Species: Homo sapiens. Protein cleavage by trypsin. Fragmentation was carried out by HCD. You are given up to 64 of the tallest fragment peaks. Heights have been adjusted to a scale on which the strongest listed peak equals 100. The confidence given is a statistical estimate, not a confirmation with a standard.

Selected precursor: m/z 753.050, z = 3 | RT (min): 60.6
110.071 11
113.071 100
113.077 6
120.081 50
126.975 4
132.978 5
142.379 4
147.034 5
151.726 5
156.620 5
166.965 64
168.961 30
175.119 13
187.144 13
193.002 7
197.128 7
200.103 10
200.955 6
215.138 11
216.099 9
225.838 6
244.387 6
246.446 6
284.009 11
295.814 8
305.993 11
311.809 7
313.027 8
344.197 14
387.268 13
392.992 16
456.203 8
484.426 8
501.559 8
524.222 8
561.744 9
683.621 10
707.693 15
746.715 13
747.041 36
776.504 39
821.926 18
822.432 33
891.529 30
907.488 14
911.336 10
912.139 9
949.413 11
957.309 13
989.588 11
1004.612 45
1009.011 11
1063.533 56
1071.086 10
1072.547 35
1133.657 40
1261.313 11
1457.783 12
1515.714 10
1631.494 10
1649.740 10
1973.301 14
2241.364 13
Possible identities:
#1 (carb)-AQSDGIWGEHEIDYILLVR: 90%
Mods: carbamylation on the N-terminus | Chemical formula: C101H153N27O32 | Protein: Isopentenyl-diphosphate Delta-isomerase 1 (IDI1, Q13907) | Residues: 138-156 | Protein's organism: Homo sapiens | Order not fixed by the main ion series: A1-I6, W7-H10, Y14-L16, L17-V18
Labelled peaks:
| m/z | ion |
|---|---|
| 175.12 | y1 |
| 387.27 | y3 |
| 776.50 | y6 |
| 891.53 | y7 |
| 1004.61 | y8 |
| 1133.66 | y9 |
| 821.93 | y13^2 |
| 1063.53 | y18-NH3^2 |
| 747.04 | prec-H2O^3 |
| 110.07 | imm H |
| 822.43 | y13^2 isotope |